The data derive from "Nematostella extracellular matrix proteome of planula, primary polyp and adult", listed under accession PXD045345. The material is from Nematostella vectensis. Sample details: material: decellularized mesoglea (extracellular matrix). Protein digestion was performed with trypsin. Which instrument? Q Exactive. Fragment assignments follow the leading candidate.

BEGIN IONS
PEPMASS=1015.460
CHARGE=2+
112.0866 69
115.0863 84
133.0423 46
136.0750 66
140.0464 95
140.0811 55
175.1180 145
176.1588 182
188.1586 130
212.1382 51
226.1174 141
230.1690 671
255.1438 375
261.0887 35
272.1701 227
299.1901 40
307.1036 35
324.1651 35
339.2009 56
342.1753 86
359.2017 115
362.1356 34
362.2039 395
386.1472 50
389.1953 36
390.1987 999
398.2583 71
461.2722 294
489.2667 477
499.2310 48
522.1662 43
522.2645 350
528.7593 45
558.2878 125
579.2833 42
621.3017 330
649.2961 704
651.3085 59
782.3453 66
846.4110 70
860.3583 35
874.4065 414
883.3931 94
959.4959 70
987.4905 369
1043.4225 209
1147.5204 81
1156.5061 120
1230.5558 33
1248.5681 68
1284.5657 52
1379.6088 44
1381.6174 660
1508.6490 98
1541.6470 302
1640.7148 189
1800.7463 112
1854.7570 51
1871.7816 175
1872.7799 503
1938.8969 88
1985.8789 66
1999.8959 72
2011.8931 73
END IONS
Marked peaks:
112.0866 → imm R-NH3
133.0423 → imm C(cam)
136.0750 → imm Y
175.1180 → y1
226.1174 → internal-PQ
230.1690 → tag ion
255.1438 → y2-NH3
261.0887 → internal-ME
272.1701 → y2
339.2009 → internal-PQI
342.1753 → y3-NH3
359.2017 → y3
362.1356 → internal-TME
362.2039 → a1
386.1472 → internal-C[Carbamidomethyl]PQ
390.1987 → b1
461.2722 → a2
489.2667 → b2
499.2310 → internal-C[Carbamidomethyl]PQI
522.1662 → internal-C[Carbamidomethyl]TME
522.2645 → y4
621.3017 → a3
649.2961 → b3
651.3085 → y5
782.3453 → y6
846.4110 → a5
874.4065 → b5
883.3931 → y7
959.4959 → a6
987.4905 → b6
1043.4225 → y8
1147.5204 → b7
1156.5061 → y9
1230.5558 → b8-H2O
1248.5681 → b8
1284.5657 → y10
1379.6088 → b9
1381.6174 → y11
1508.6490 → b10
1541.6470 → y12
1640.7148 → y13
Candidate: [TMT6plex]-C[Carbamidomethyl]VC[Carbamidomethyl]PQIC[Carbamidomethyl]TMEYSPR
Confidence: 99%
Modifications: a TMT 6/10/11-plex tag on the N-terminus, carbamidomethylation on C1, carbamidomethylation on C3 and carbamidomethylation on C7; Chemical formula: C81[13C]4H137N22[15N]O26S4; Calculated mass: 2028.9093 Da; Explained intensity: 80%; Backbone bonds with an ion: 13 of 13; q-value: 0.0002; Observed mass: 2028.905 Da; Order not fixed by the main ion series: none